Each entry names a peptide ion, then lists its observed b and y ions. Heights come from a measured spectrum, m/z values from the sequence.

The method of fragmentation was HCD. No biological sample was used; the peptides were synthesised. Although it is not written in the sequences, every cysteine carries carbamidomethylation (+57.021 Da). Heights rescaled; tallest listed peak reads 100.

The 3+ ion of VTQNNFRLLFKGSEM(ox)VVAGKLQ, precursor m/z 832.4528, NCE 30
1361.769 | 11 (b11); 1233.674 | 37 (b10); 1175.141 | 8 (b21²⁺); 1118.599 | 24 (b20²⁺);
1086.605 | 49 (b9); 1054.552 | 10 (b19²⁺); 1027.067 | 18 (y18²⁺); 1026.041 | 14 (b18²⁺);
990.529 | 19 (y9); 990.522 | 19 (b17²⁺); 973.521 | 14 (b8); 940.988 | 14 (b16²⁺);
891.454 | 13 (b15²⁺); 860.437 | 15 (b7); 817.936 | 10 (b14²⁺); 753.415 | 18 (b13²⁺);
714.451 | 14 (y7); 709.899 | 15 (b12²⁺); 705.376 | 5 (y13²⁺); 631.842 | 11 (y12²⁺);
615.382 | 30 (y6); 543.806 | 5 (b9²⁺); 516.314 | 39 (y5); 487.264 | 10 (b8²⁺);
445.277 | 32 (y4); 443.225 | 5 (b4); 430.722 | 4 (b7²⁺); 388.255 | 11 (y3);
260.160 | 65 (y2); 201.123 | 17 (b2); 147.076 | 100 (y1)

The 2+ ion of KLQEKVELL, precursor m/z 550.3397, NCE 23
971.577 | 26 (y8); 968.578 | 5 (b8); 858.493 | 22 (y7); 855.493 | 28 (b7);
730.435 | 7 (y6); 726.451 | 11 (b6); 627.382 | 7 (b5); 601.392 | 3 (y5);
499.287 | 10 (b4); 486.292 | 2 (y8²⁺); 484.792 | 100 (b8²⁺); 473.297 | 2 (y4);
428.250 | 11 (b7²⁺); 374.229 | 5 (y3); 370.245 | 8 (b3); 363.729 | 2 (b6²⁺);
245.186 | 21 (y2); 242.186 | 10 (b2); 132.102 | 6 (y1)

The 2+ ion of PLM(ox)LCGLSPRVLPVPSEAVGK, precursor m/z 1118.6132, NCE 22
1549.859 | 59 (b14); 1435.827 | 24 (y14); 1353.738 | 29 (b12); 1348.795 | 29 (y13);
1045.560 | 38 (b20²⁺); 1017.050 | 79 (b19²⁺); 1013.545 | 26 (y19²⁺); 996.572 | 12 (y10);
967.516 | 51 (b18²⁺); 888.432 | 26 (b8); 883.488 | 50 (y9); 883.485 | 50 (y17²⁺);
801.400 | 24 (b7); 687.367 | 100 (y7); 631.294 | 10 (b5); 503.282 | 12 (y5);
374.240 | 28 (y4); 358.180 | 18 (b3); 303.203 | 18 (y3)

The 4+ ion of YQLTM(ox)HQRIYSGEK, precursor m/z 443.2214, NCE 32
1117.575 | 3 (y9); 980.516 | 7 (y8); 696.356 | 11 (y6); 683.333 | 46 (y11²⁺);
675.835 | 10 (b10²⁺); 632.809 | 32 (y10²⁺); 594.303 | 3 (b9²⁺); 583.272 | 22 (y5);
559.291 | 97 (y9²⁺); 537.761 | 4 (b8²⁺); 506.261 | 4 (b4); 493.586 | 25 (y12³⁺);
490.762 | 64 (y8²⁺); 455.891 | 23 (y11³⁺); 426.732 | 18 (y7²⁺); 420.209 | 66 (y4);
405.213 | 4 (b3); 373.196 | 14 (y9³⁺); 333.177 | 15 (y3); 292.129 | 31 (b2);
276.155 | 10 (y2); 147.113 | 100 (y1)

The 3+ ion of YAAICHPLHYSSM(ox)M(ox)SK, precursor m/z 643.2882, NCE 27
1212.539 | 11 (y10); 1002.402 | 3 (y8); 882.897 | 35 (y15²⁺); 865.343 | 11 (y7);
847.378 | 100 (y14²⁺); 811.860 | 33 (y13²⁺); 755.318 | 46 (y12²⁺); 716.318 | 2 (b6);
702.280 | 11 (y6); 675.302 | 17 (y11²⁺); 615.248 | 2 (y5); 606.773 | 13 (y10²⁺);
532.261 | 8 (b9²⁺); 501.705 | 7 (y8²⁺); 419.229 | 2 (b4); 306.145 | 30 (b3);
235.108 | 54 (b2); 234.145 | 2 (y2); 147.113 | 1 (y1)